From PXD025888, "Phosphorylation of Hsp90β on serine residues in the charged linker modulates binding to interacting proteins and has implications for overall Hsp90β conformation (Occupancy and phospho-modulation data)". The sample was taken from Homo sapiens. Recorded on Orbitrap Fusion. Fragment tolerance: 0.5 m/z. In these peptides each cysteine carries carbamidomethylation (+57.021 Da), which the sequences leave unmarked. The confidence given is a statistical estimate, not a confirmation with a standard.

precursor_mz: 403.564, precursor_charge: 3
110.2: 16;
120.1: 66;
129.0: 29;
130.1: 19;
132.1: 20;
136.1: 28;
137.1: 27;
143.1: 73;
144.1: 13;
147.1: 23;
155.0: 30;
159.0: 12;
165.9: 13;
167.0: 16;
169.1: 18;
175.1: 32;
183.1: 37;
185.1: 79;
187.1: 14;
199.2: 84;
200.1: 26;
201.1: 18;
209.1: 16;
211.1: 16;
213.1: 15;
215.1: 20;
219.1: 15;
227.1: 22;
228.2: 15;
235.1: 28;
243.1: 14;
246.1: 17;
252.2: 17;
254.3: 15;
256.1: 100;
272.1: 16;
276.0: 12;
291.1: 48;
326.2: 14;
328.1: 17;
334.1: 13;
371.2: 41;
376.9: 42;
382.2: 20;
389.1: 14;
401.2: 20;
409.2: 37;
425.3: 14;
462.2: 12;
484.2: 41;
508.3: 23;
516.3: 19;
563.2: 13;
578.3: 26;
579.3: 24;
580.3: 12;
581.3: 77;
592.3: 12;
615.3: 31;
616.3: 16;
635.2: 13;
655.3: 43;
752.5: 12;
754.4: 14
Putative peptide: NQVLVFVHSR[+10.0083]
Probability: 99%
Mods: a heavy SILAC label on R10
Share of listed intensity explained: 23%
Protein's organism: Homo sapiens
Measured neutral mass: 1207.670 Da
Order taken from the database: N1-Q2, V3-L4
Peak labels: y1 +R[+10.0083] at 185.1, y2 +S at 272.1, y3 +H at 409.2, y4 +V at 508.3, y5 +F at 655.3, y5^2 at 328.1, y6 +V at 754.4, y8^2 +VL at 484.2, b2 +NQ at 243.1, a2 at 215.1, H immonium at 110.2, F immonium at 120.1